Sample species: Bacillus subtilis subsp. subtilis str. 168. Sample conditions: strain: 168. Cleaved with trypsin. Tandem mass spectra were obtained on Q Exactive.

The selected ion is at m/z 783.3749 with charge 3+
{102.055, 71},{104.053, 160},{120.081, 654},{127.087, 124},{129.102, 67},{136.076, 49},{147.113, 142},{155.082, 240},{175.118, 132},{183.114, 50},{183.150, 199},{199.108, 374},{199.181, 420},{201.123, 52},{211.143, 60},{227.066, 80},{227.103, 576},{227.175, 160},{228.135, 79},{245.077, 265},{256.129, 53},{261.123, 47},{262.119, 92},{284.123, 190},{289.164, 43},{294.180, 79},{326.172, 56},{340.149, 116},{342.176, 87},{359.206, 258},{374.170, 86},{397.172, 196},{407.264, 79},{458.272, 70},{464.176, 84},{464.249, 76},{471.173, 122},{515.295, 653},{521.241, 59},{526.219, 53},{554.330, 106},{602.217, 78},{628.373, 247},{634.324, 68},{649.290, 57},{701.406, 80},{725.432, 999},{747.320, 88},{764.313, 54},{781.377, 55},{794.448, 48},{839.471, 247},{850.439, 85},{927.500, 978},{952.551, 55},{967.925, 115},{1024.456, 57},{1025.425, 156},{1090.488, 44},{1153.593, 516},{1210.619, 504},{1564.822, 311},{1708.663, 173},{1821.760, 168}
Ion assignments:
m/z 102.055: a1
m/z 120.081: Imm-F
m/z 129.102: y1-H2O
m/z 147.113: y1
m/z 227.066: b2-H2O
m/z 245.077: b2
m/z 284.123: internal GPE
m/z 294.180: y2
m/z 340.149: b3-H2O
m/z 374.170: internal PEF
m/z 397.172: b4-H2O
m/z 407.264: y3
m/z 464.176: internal SDFN
m/z 464.249: y7(2+)
m/z 521.241: internal PEFF
m/z 554.330: y4
m/z 634.324: internal PEFFL
m/z 649.290: b6
m/z 701.406: y5
m/z 764.313: b7
m/z 927.500: y7
m/z 1025.425: b9
m/z 1153.593: y9
m/z 1210.619: y10
Candidate peptides: {"EDLGFSDFNLGPEPEFFLFK": "99%"}
Modifications: none
Precursor error: -0.8 ppm
Share of listed intensity explained: 41%
Backbone bonds with an ion: 12 of 19
Protein match: Glutamine synthetase (glnA, P12425)
Species: Bacillus subtilis
Neutral mass: 2347.103 Da
Residues the ladder does not order: E1-D2, L3-S6, F8-N9, P12-E13, P14-E15